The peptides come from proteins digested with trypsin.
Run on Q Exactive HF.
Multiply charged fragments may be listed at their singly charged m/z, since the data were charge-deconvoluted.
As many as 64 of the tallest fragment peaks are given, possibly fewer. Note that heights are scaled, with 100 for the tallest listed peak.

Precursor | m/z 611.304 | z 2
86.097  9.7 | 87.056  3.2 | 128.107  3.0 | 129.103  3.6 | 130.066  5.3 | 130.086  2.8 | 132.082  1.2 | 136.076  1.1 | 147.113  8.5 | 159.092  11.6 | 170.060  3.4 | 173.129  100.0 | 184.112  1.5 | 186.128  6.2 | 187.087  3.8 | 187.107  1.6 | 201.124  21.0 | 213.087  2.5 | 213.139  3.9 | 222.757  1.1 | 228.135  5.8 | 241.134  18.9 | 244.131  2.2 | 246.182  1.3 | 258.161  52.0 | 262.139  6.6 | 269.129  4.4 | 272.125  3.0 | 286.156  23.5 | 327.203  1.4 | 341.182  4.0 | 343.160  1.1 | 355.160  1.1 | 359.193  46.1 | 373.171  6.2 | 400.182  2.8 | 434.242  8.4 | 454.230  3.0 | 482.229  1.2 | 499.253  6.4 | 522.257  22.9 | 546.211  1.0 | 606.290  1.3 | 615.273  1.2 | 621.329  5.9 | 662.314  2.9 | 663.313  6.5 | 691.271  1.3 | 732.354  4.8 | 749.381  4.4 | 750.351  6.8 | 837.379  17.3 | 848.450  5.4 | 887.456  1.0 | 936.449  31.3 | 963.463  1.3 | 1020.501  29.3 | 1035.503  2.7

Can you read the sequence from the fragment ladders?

Given a precursor m/z of 611.304 and a charge of 2+, the neutral mass equals 1220.593 Da.

y series | from C-terminus | start H2O + H+ (19.018):
y1 147.113: +128.095 = K
y2 246.182: +99.069 = V
y4 434.242: +188.060 = maybe G + M, or S + T; order not shown
y6 606.290: +172.048 = maybe D + G; order not shown
y7 663.313: +57.023 = G
y8 750.351: +87.038 = S
y9 837.379: +87.028 = S
y10 936.449: +99.070 = V
y11 1035.503: +99.054 = V
Delta (MH+ - last y): 186.10 = W

Combined: WVVSSG[172.048][188.060]VK. These steps give only the mass of each gap.

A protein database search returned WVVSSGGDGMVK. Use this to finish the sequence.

172.048 = GD (calculated 172.048)
188.060 = GM (calculated 188.062)
The whole peptide comes to 1220.586 Da, against 1220.593 measured.

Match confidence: fairly confident, 90%
Marked peaks:
- y1-18, 129.103
- y1-17, 130.086
- y1, 147.113
- W immonium, 159.092
- y2, 246.182
- a2, 258.161
- b2, 286.156
- y4, 434.242
- y6, 606.290
- y7, 663.313
- y8, 750.351
- y9, 837.379
- y10, 936.449
- y11, 1035.503